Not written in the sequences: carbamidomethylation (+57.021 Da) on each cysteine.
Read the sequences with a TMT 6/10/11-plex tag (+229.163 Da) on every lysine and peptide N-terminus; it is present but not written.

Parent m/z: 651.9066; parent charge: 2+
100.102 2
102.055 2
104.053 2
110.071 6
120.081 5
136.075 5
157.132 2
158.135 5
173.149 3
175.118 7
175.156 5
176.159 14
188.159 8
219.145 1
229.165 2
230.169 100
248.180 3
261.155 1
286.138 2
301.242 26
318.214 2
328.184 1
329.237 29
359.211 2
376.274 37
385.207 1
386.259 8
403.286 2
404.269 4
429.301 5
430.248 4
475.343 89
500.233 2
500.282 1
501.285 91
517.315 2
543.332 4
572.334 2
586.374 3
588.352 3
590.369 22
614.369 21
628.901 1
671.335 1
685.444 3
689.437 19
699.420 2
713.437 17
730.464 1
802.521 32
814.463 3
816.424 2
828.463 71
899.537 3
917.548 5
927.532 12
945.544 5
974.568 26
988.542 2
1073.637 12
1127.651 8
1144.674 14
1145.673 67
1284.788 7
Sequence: VGDIVDVK
Probability correct: 99%
Formula: C53[13C]8H105N11[15N]2O17; Calculated mass: 1301.7960 Da; Backbone bonds with an ion: 7 of 7; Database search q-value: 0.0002; Observed mass: 1301.799 Da; Stretches of unproven order: none
Annotation: 376.274 = y1; 475.343 = y2; 590.369 = y3; 689.437 = y4; 802.521 = y5; 917.548 = y6; 974.568 = y7; 329.237 = b1; 386.259 = b2; 501.285 = b3; 614.369 = b4; 713.437 = b5; 828.463 = b6; 927.532 = b7; 899.537 = y6-H2O; 301.242 = a1; 586.374 = a4; 685.444 = a5; 286.138 = GDI internal; 328.184 = DIV internal; 385.207 = GDIV internal; 230.169 = cleaved tag

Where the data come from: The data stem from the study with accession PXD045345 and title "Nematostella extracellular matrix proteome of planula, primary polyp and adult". The origin of the sample is Nematostella vectensis. Conditions of this sample: material: decellularized mesoglea (extracellular matrix). The digesting enzyme was trypsin. The mass spectrometer used for acquisition was Q Exactive.